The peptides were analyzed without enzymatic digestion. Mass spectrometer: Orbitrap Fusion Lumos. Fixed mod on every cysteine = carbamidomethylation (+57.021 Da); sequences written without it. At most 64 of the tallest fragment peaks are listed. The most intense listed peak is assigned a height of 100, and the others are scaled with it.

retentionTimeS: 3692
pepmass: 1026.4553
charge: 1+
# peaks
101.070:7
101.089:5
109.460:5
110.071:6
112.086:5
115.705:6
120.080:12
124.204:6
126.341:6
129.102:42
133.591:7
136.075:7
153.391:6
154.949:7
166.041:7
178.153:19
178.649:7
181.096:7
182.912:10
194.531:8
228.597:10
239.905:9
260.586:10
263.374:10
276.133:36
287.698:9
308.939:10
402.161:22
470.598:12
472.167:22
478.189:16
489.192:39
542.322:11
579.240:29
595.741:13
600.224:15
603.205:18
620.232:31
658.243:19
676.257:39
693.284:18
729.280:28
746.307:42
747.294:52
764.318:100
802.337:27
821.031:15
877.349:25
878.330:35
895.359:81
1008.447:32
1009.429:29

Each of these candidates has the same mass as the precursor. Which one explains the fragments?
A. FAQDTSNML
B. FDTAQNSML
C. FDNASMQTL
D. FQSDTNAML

D, which is FQSDTNAML.

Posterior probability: 99%
Peak labels: Imm-Q (101.07) | Imm-F (120.08) | b2 (276.13) | internal-DTNA (402.16) | b4 (478.19) | b5 (579.24) | b6-17 (676.26) | b6 (693.28) | b7-18 (746.31) | b7-17 (747.29) | b7 (764.32) | b8-18 (877.35) | b8-17 (878.33) | b8 (895.36) | p-18 (1008.45) | p-17 (1009.43)